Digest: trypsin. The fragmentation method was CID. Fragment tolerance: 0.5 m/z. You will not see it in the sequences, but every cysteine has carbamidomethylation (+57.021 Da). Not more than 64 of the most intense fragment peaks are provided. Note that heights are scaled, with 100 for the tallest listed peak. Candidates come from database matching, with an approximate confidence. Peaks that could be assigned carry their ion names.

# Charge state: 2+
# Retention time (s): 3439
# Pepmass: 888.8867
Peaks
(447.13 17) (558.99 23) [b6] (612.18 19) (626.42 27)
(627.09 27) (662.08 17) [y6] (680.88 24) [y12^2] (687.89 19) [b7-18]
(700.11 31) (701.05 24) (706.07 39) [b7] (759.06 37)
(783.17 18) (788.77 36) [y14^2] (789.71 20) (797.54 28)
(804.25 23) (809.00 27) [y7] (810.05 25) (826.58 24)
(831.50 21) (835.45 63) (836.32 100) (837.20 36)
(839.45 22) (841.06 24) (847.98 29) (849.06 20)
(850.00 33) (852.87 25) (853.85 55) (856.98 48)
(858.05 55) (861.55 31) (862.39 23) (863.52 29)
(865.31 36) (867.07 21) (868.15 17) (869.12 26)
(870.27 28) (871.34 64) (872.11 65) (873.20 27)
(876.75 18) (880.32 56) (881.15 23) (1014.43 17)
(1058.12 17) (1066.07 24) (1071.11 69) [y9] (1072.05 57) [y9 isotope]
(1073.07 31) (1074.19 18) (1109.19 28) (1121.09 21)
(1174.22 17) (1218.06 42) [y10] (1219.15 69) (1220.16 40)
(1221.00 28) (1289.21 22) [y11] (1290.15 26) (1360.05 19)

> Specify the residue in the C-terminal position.
That is lysine (K).

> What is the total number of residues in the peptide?
16 residues.

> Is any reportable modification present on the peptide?
Yes. What should be reported: oxidation on M10.

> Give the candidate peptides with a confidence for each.
AETDAAFDFM(ox)EDALSK (0.99)

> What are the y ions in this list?
y6, y7, y9, y10, y11, y12 and y14.

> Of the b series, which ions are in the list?
b6 and b7.